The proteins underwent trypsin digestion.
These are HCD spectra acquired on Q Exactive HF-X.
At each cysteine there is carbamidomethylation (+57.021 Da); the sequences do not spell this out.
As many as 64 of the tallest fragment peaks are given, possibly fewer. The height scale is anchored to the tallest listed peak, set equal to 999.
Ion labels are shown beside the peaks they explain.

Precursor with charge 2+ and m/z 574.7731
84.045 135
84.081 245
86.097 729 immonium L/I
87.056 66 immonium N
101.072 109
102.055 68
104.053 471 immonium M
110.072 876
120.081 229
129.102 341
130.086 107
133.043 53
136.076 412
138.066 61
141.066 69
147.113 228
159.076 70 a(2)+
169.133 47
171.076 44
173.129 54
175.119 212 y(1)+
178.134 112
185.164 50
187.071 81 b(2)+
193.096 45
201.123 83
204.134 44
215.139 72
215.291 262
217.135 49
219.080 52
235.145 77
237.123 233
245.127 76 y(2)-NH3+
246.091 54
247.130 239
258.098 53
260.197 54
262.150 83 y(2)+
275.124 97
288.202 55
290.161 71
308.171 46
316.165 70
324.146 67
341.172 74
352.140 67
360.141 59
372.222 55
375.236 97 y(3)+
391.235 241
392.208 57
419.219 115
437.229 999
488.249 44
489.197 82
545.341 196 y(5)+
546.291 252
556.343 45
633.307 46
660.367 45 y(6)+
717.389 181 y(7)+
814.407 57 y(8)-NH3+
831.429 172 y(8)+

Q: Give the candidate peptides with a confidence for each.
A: ADMNGDGLLSR
Match confidence: 0.99

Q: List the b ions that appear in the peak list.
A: b2.